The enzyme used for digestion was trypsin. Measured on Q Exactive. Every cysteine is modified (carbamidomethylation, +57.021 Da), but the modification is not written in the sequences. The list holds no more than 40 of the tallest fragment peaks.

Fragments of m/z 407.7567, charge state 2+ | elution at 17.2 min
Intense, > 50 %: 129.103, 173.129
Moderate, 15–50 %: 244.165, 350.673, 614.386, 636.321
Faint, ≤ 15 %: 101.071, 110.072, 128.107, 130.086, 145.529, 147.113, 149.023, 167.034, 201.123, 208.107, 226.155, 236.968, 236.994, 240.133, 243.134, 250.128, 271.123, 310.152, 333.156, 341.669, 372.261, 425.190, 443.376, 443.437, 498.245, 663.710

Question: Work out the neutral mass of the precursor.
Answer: The value is 813.499 Da, the product of (m/z − 1.00728) and 2.

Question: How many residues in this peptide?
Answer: The peptide has 7 residues.

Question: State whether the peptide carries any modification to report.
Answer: No modification to report.

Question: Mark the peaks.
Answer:
147.11 → y1
244.17 → y2
372.26 → y3
614.39 → y5
201.12 → b2
129.10 → y1-H2O
130.09 → y1-NH3
226.16 → y2-H2O
173.13 → a2
243.13 → internal IE

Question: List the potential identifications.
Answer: TVIEKPK - strong

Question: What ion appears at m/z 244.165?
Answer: m/z: 244.165 | Ion: y2 | Description: the last 2 residues (PK), charge 1+

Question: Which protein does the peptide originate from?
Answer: Electron transfer flavoprotein subunit alpha (HMPREF9195_00090, A0AA87NNY1, Treponema medium), residues 209 to 215.

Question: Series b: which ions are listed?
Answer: b2.

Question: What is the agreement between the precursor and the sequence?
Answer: Taking 407.7553 as the calculated m/z, the error equals +3.5 ppm.